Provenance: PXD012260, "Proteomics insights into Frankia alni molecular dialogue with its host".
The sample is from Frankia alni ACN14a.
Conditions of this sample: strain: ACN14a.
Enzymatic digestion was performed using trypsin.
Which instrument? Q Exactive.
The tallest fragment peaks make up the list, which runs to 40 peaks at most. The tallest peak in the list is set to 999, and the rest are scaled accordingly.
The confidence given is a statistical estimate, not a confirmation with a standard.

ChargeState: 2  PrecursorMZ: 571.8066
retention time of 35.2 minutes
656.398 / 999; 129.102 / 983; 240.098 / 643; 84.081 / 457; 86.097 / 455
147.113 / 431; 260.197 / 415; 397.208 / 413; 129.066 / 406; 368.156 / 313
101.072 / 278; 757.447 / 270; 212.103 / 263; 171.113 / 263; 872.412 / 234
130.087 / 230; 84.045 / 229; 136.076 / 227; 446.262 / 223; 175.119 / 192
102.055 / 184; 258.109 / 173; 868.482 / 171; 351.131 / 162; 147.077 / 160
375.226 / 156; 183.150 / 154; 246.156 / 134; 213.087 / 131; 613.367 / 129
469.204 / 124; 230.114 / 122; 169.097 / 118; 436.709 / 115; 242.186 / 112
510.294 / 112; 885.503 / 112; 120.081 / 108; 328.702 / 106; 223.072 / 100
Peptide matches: {"EQQTPLADLK": 0.99}
Modified residues: none
Formula: C49H83N13O18
Calculated mass: 1141.5979 Da
Precursor mass error: +0.7 ppm
Matched intensity: 73%
Cleavages seen: 7 of 9
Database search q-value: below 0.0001
Source protein: Indole-3-glycerol phosphate synthase (trpC, Q0RFX9)
Protein's organism: Frankia alni
Order taken from the database: E1-Q2, P5-L6
Identified fragments:
84.045  E-H2O immonium
84.081  K-NH3 immonium
86.097  L/I immonium
101.072  Q immonium
102.055  a1
129.102  y1-H2O
130.087  y1-NH3
147.113  y1
230.114  a2
240.098  b2-H2O
242.186  y2-H2O
258.109  b2
260.197  y2
328.702  y6 2+
368.156  b3-H2O
375.226  y3
397.208  PLAD internal
446.262  y4
469.204  b4-H2O
510.294  PLADL internal
656.398  y6
757.447  y7
868.482  y8-NH3
885.503  y8